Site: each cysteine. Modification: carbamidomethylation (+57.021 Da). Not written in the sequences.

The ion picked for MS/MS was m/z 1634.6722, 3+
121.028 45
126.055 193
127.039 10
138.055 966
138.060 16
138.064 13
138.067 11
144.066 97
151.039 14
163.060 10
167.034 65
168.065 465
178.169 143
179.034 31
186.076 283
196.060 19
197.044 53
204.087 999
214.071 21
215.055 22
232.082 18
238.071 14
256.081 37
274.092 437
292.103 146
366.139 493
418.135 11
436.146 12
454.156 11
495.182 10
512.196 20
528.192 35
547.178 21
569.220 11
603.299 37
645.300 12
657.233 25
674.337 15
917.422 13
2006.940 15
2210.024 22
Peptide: unidentified
Precursor neutral mass: 4900.995 Da

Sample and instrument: Experimental condition: organism: Mus musculus; material: brain; treatment: untreated; extract: C18 desalting, MAX then HILIC glycopeptide enrichment. The protein sample was treated with trypsin for digestion. Acquisition: HCD on Orbitrap Fusion Lumos.